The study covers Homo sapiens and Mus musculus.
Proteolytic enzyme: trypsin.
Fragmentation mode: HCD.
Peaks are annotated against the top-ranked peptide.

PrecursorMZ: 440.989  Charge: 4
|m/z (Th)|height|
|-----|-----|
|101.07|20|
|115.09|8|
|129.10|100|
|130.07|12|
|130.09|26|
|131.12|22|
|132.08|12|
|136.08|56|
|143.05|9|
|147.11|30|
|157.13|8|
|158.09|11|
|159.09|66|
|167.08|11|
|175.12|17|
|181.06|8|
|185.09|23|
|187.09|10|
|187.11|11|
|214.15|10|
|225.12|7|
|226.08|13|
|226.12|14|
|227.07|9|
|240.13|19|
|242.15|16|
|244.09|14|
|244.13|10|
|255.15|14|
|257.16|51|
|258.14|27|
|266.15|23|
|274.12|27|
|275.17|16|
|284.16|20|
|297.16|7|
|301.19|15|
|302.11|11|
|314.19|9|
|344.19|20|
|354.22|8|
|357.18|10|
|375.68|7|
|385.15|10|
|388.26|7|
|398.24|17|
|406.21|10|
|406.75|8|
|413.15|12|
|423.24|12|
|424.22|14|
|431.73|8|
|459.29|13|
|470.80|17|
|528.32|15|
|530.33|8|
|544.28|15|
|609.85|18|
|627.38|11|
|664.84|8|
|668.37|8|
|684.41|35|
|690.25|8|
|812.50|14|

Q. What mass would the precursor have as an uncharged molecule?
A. 1759.927 Da, where the mass equals 4 times (m/z − 1.00728).

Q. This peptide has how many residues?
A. 15 residues.

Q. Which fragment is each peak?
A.
147.11  y_1
275.17  y_2
388.26  y_3
459.29  y_4
530.33  y_5
627.38  y_6
314.19  y_6(2+)
684.41  y_7
812.50  y_8
406.75  y_8(2+)
470.80  y_9(2+)
528.32  y_10(2+)
609.85  y_11(2+)
242.15  b_2
357.18  b_3
129.10  y_1-18
130.09  y_1-17
257.16  y_2-18
258.14  y_2-17
398.24  y_8-17(2+)
225.12  b_2-17
214.15  a_2
226.12  GPA internal
240.13  PAA internal
297.16  GPAA internal
354.22  KGPA internal
101.07  imm. Q
136.08  imm. Y
159.09  imm. W

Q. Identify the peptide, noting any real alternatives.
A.
1. IQDWYDKKGPAAIQK, very high